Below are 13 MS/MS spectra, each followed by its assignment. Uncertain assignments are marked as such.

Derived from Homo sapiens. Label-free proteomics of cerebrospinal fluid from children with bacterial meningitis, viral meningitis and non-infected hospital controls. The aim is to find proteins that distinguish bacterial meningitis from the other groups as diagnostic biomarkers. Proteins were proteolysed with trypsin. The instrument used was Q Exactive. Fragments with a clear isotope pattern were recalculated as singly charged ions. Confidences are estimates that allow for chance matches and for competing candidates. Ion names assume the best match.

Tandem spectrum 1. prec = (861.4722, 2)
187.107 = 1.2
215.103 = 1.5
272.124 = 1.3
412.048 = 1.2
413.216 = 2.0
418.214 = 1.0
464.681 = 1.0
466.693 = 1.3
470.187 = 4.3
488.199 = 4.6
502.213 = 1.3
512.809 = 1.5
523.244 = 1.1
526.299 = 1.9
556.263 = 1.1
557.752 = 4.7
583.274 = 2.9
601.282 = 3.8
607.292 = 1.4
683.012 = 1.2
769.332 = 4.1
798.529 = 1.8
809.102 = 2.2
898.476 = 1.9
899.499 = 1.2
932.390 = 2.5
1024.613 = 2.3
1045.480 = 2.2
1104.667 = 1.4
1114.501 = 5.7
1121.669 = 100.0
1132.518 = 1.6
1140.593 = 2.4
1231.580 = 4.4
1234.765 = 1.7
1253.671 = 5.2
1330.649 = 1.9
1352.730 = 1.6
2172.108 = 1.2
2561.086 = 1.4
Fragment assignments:
y11 1121.669
b5 488.199
b5-H2O 470.187
b6 601.282
b6-H2O 583.274
y10 1024.613
y8 798.529
y12 1234.765
b2 215.103
y10 2+ 512.809
b3 272.124
a2 187.107
First choice: DVGSELPPEGVLGALLR, probability 90%
Monoisotopic mass: 1720.9359 Da
Precursor neutral mass: 1720.930 Da
Residues the ladder does not order: D1-V2, S4-E5, P8-E9, G10-R17

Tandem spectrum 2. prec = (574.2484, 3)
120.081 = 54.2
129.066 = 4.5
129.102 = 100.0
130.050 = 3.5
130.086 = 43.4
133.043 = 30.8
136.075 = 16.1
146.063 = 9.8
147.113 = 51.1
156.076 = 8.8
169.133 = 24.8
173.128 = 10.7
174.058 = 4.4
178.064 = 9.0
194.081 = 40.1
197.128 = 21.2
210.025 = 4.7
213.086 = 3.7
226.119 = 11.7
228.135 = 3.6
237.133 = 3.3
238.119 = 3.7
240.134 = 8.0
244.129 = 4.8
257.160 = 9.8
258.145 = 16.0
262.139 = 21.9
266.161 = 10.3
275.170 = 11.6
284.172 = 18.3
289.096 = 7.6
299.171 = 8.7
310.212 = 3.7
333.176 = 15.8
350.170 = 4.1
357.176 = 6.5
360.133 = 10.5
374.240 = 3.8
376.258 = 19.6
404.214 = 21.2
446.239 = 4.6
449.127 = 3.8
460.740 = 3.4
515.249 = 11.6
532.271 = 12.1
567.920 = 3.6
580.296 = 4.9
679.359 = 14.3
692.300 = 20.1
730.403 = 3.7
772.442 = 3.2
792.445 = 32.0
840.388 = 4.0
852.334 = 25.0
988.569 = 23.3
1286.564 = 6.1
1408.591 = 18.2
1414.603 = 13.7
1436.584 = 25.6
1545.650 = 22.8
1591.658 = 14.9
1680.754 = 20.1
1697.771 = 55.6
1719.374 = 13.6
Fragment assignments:
y1-H2O 129.102
Imm-F 120.081
y1 147.113
y1-NH3 130.086
Imm-C(cam) 133.043
y7 852.334
y2 262.139
y4 404.214
y6 692.300
Imm-Y 136.075
y3 333.176
y5 532.271
y5-NH3 515.249
internal C[Carbamidomethyl]QA 360.133
y2-H2O 244.129
b2 350.170
internal C[Carbamidomethyl]C[Carbamidomethyl]Q 449.127
First choice: YK[Carboxymethyl]AAFTEC[Carbamidomethyl]C[Carbamidomethyl]QAADK, probability 65%; or [Carboxymethyl]-YKAAFTEC[Carbamidomethyl]C[Carbamidomethyl]QAADK, probability 5%; or another sequence or form, probability 30%
Precursor neutral mass: 1719.723 Da

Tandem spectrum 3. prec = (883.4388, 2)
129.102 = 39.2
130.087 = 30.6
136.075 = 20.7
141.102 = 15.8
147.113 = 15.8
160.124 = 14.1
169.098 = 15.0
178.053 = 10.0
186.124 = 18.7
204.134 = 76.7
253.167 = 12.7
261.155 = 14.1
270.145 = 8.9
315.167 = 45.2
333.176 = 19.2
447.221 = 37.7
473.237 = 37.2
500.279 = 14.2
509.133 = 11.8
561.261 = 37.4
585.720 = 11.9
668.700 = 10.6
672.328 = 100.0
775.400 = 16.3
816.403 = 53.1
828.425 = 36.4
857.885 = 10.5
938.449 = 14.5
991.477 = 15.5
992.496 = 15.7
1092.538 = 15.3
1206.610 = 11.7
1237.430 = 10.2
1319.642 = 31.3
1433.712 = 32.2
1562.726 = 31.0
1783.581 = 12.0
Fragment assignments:
b6 672.328
y2-H2O 315.167
y1-H2O 129.102
y3 447.221
y4 561.261
b8 828.425
b13 1433.712
b12 1319.642
y1-NH3 130.087
Imm-Y 136.075
y2 333.176
y6 775.400
y1 147.113
b9 991.477
b10 1092.538
y7 938.449
b4 500.279
b2-NH3 253.167
First choice: LRTEGDGVYTLNNE[Carbamidomethyl]K, probability 70%; or another sequence or form, probability 30%
Precursor neutral mass: 1764.863 Da

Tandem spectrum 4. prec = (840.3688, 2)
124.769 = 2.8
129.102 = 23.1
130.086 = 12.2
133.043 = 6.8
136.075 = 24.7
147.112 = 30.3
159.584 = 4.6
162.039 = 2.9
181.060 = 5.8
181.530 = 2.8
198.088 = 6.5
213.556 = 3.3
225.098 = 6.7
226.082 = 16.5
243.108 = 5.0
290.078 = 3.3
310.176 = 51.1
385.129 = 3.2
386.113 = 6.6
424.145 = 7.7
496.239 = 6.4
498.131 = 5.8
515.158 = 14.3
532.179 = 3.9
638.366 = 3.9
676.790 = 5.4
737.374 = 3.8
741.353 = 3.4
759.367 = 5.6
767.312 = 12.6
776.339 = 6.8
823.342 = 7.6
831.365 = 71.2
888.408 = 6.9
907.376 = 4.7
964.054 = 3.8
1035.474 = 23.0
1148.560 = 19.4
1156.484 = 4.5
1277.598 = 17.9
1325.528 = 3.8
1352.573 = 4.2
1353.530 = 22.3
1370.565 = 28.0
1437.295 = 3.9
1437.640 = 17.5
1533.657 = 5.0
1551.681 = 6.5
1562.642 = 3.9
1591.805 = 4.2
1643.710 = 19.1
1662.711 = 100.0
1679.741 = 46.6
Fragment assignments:
p-H2O 2+ 831.365
y2 310.176
p 1679.741
y1 147.112
b11 1370.565
Imm-Y 136.075
y1-H2O 129.102
y8 1035.474
b11-NH3 1353.530
y9 1148.560
y10 1277.598
y11 1437.640
b2-NH3 226.082
b4-NH3 515.158
y1-NH3 130.086
y7 888.408
Imm-C(cam) 133.043
y12 2+ 776.339
b2-H2O 225.098
b3-NH3 386.113
y12 1551.681
y4 496.239
b2 243.108
b4 532.179
y6 737.374
internal C[Carbamidomethyl]E 290.078
b3-H2O 385.129
First choice: QNC[Carbamidomethyl]ELFEQLGEYK + a sodium ion in place of a proton (+21.982 Da) (site open), probability 90%
Precursor neutral mass: 1678.723 Da

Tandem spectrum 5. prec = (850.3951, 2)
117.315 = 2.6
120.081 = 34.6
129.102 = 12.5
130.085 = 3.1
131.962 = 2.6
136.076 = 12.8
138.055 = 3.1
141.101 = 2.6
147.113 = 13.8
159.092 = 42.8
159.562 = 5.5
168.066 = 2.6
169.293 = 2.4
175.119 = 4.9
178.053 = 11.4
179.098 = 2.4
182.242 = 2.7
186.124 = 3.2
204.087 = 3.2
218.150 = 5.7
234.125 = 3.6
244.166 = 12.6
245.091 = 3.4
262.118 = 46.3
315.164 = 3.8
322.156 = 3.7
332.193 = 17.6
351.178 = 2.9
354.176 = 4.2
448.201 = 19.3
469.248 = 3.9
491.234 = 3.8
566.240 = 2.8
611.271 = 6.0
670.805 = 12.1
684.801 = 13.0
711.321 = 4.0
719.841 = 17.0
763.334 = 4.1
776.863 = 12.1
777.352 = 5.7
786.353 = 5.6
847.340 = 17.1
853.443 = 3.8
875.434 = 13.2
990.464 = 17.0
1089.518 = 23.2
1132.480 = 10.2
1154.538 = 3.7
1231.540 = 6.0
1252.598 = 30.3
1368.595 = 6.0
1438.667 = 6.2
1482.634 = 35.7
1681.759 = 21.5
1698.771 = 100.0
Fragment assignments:
b2 262.118
Imm-W 159.092
b12 1482.634
Imm-F 120.081
y11 1252.598
y10 1089.518
b3 448.201
y3 332.193
b6 847.340
y12 2+ 719.841
y9 990.464
y1 147.113
b11 2+ 684.801
Imm-Y 136.076
y1-H2O 129.102
y13 2+ 776.863
b9 1132.480
y12 1438.667
b10 1231.540
b11 1368.595
b4 611.271
y2 218.150
b13 2+ 777.352
y12-NH3 2+ 711.321
y4 469.248
y3-NH3 315.164
y8 853.443
a2 234.125
b2-NH3 245.091
y1-NH3 130.085
internal VHN 351.178
First choice: FNWYVDGVEVHNAK and a sodium ion in place of a proton (+21.982 Da), position not fixed by the fragments, probability 90%
Precursor neutral mass: 1698.776 Da

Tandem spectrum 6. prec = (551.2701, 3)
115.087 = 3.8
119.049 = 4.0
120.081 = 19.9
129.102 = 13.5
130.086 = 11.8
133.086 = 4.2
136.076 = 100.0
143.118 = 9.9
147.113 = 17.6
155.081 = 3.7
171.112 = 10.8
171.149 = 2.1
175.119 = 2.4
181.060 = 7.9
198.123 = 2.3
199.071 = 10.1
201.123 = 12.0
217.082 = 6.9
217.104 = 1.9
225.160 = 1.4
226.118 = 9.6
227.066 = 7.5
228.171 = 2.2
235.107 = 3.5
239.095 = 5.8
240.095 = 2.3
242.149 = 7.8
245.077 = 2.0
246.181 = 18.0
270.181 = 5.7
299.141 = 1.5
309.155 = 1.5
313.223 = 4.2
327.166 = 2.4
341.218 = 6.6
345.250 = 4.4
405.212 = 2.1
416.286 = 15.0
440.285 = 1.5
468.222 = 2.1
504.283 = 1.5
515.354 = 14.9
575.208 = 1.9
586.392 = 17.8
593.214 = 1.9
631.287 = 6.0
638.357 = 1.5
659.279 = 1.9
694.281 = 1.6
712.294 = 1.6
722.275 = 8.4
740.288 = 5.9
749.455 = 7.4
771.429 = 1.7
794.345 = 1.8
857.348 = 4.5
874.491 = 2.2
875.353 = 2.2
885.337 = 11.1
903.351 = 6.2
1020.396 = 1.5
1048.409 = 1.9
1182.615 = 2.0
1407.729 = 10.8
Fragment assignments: none made
First choice: unknown
Precursor neutral mass: 1650.788 Da

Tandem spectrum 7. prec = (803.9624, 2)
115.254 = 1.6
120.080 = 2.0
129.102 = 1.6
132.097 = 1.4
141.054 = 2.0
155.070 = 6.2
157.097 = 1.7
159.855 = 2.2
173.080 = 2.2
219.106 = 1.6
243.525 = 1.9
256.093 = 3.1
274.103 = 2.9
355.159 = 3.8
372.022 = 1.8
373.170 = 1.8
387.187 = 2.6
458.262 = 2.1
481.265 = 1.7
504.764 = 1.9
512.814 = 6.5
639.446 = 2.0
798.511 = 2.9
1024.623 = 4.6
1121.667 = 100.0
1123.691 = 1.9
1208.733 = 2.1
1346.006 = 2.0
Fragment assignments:
y11 1121.667
y10 2+ 512.814
y10 1024.623
b4-H2O 355.159
internal GSE-H2O 256.093
internal GSE 274.103
y8 798.511
internal GSEL 387.187
b4 373.170
b2 157.097
a2 129.102
First choice: VGSELPPEGVLGALLR, probability 90%
Monoisotopic mass: 1605.9090 Da
Precursor neutral mass: 1605.910 Da
Residues the ladder does not order: V1-G2, S3-E4, P7-E8, G9-R16

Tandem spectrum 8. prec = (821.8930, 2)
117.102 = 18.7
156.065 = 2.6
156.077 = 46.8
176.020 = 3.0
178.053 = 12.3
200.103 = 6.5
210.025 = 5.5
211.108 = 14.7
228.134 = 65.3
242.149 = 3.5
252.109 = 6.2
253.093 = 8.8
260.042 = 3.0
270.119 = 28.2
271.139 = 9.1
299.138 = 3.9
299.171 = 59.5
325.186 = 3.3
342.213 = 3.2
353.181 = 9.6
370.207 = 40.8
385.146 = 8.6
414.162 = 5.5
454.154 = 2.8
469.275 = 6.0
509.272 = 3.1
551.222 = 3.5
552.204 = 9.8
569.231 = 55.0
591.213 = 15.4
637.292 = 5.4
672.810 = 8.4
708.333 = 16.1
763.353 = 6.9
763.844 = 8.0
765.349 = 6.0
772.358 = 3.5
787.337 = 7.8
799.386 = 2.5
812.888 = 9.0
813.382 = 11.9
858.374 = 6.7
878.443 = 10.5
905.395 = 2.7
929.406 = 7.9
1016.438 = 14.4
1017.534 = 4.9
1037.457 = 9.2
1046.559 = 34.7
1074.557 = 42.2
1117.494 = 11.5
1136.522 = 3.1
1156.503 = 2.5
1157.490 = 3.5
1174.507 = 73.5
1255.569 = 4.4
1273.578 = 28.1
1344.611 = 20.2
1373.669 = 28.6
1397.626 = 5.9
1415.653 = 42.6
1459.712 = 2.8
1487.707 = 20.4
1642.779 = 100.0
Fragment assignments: none made
First choice: unidentified
Precursor neutral mass: 1641.771 Da

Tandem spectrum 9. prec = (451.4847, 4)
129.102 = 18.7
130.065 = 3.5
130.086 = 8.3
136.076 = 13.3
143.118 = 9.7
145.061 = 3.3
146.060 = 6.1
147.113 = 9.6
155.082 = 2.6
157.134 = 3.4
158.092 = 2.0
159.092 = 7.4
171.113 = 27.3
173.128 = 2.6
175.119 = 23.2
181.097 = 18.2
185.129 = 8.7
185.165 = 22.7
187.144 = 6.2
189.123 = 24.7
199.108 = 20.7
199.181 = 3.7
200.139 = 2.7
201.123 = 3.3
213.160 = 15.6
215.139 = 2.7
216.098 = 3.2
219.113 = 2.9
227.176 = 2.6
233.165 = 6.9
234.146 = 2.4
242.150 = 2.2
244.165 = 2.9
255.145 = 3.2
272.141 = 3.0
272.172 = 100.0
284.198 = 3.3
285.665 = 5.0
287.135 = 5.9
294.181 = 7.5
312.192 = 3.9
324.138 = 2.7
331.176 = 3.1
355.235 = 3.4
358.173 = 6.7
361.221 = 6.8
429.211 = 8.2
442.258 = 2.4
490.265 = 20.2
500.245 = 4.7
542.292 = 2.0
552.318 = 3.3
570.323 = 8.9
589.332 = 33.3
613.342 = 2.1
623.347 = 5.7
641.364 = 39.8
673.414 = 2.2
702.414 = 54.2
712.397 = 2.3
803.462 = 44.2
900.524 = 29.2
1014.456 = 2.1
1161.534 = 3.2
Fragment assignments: none made
First choice: none found
Precursor neutral mass: 1801.910 Da

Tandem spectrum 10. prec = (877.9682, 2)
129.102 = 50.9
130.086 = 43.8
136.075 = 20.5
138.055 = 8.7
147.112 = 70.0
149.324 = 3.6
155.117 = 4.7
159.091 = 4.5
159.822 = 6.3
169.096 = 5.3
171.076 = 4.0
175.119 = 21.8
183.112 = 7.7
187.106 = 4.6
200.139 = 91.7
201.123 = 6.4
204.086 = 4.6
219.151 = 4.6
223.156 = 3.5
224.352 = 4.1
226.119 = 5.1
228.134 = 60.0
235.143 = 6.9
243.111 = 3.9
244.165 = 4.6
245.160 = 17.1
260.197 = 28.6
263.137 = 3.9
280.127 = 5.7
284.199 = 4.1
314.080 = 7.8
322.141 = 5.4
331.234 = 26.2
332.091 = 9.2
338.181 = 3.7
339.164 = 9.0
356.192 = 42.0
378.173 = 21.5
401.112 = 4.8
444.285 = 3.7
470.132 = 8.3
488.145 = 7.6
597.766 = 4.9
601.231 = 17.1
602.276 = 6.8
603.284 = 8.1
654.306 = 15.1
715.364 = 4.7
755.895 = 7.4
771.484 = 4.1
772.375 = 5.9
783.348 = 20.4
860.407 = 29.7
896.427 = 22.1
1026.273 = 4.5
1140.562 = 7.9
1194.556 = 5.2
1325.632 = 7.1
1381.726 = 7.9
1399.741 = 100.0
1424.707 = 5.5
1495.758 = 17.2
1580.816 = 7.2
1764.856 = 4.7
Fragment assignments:
y13 1399.741
a2 200.139
y1 147.112
b2 228.134
y1-H2O 129.102
y1-NH3 130.086
b3 356.192
y2 260.197
y3 331.234
Imm-Y 136.075
b3-NH3 339.164
y13-H2O 1381.726
internal TV-H2O 183.112
y14-NH3 2+ 755.895
b12 1325.632
internal TV 201.123
b13 1424.707
internal PA 169.096
internal QP 226.119
internal VS 187.106
internal LVA 284.199
b3-H2O 338.181
First choice: NLQPASEYTVSLVAIK with a sodium ion in place of a proton (+21.982 Da); the site is not settled, probability 40%; or another sequence or form, probability 60%
Precursor neutral mass: 1753.922 Da

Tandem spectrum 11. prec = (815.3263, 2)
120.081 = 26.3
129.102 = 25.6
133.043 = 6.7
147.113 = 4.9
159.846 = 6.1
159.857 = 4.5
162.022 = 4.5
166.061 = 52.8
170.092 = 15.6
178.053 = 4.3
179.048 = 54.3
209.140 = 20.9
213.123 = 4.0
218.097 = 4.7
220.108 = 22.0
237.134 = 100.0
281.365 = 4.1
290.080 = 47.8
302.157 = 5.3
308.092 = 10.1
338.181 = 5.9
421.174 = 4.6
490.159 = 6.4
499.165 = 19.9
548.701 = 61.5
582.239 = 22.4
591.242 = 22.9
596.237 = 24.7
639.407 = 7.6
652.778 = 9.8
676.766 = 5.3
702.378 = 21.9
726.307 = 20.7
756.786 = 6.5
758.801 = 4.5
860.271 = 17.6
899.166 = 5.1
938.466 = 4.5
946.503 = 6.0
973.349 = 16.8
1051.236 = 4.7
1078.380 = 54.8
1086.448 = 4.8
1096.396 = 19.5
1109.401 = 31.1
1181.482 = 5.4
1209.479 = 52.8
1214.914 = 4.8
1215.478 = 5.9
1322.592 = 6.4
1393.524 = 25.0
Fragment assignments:
b2 237.134
b9 2+ 548.701
b9-H2O 1078.380
y1 179.048
b10 1209.479
y2-H2O 290.080
y11 1393.524
b10-H2O 2+ 596.237
a2 209.140
b12 2+ 726.307
b9 1096.396
y2 308.092
b11-H2O 2+ 652.778
Imm-C(cam) 133.043
y12-H2O 2+ 756.786
b3 338.181
a10 1181.482
y3 421.174
First choice: VHTEC[Carbamidomethyl]C[Carbamidomethyl]HGDLLEC[Carbamidomethyl], probability 99%
Monoisotopic mass: 1628.6381 Da
Precursor neutral mass: 1628.638 Da
Residues the ladder does not order: V1-H2, E4-D9

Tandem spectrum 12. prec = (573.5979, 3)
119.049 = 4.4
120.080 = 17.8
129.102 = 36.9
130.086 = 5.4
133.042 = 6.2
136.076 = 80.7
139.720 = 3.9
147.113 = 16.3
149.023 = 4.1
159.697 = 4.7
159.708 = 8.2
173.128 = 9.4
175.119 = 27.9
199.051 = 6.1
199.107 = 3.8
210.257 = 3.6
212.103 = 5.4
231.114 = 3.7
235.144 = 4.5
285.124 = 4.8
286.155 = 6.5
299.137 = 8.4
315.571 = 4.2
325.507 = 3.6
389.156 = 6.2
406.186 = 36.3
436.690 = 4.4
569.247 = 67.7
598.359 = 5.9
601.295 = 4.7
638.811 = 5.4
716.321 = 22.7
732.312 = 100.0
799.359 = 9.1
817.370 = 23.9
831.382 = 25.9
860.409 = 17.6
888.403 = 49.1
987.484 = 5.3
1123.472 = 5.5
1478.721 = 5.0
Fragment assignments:
y5 732.312
Imm-Y 136.076
y4 569.247
b8 888.403
y3 406.186
y1 175.119
y6 831.382
b7 817.370
b6 716.321
a8 860.409
b7-H2O 799.359
y3-NH3 389.156
Imm-C(cam) 133.042
b9 987.484
y4 2+ 285.124
b5 601.295
First choice: [Acetyl]-SLRSDDTAVYYC[Carbamidomethyl]AR, probability 75%; or another sequence or form, probability 25%
Precursor neutral mass: 1717.772 Da

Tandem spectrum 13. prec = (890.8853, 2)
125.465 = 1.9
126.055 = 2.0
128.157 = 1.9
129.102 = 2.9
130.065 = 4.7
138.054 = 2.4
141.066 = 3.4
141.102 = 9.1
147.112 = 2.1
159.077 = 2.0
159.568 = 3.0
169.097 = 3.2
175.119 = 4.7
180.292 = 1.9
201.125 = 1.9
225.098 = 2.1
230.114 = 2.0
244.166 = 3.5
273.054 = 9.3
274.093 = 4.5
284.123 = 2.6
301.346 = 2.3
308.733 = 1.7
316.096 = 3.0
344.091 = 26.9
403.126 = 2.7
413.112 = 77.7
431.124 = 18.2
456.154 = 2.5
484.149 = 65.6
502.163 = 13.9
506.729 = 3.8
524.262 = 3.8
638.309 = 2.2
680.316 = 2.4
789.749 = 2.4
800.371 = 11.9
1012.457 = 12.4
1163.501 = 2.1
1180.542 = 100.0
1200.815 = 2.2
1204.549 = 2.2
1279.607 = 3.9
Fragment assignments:
y9 1180.542
b4-H2O 413.112
b5-H2O 484.149
b3 344.091
b4 431.124
b5 502.163
y7 1012.457
y5 800.371
b2 273.054
internal PA-CO 141.102
y1 175.119
y10 1279.607
y7 2+ 506.729
y3 524.262
internal AS-H2O 141.066
internal PA 169.097
a3 316.096
a4 403.126
internal APD 284.123
internal ASA 230.114
internal AS 159.077
First choice: C[Pyro-carbamidomethyl]EASAVPAPDFEWYR, probability 75%; or another sequence or form, probability 25%
Precursor neutral mass: 1779.756 Da